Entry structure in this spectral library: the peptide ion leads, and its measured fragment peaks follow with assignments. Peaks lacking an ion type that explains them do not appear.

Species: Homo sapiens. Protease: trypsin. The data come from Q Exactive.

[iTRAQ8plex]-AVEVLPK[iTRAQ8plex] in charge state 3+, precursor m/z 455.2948
m=102.055;h=11 imm. E
m=274.687;h=29 y(2)^2
m=305.209;h=10 whole tag
m=376.246;h=44 b(1)
m=447.319;h=5 a(2)
m=451.315;h=45 y(1)
m=475.315;h=31 b(2)
m=548.368;h=51 y(2)
m=576.363;h=8 a(3)
m=604.358;h=100 b(3)
m=675.434;h=5 a(4)
m=703.426;h=27 b(4)
Confidence: 99%

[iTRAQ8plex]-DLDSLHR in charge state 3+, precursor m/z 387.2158
m=110.072;h=66 imm. H
m=112.087;h=7 imm. R-NH3
m=156.593;h=9 y(2)^2
m=158.092;h=12 y(1)-NH3
m=173.128;h=11 int SL-CO
m=175.119;h=70 y(1)
m=201.124;h=9 int SL
m=295.151;h=11 y(2)-NH3
m=312.178;h=34 y(2)
m=420.235;h=100 b(1)
m=425.262;h=11 y(3)
m=512.294;h=37 y(4)
m=533.320;h=8 b(2)
m=627.321;h=19 y(5)
m=648.346;h=13 b(3)
Confidence: 99%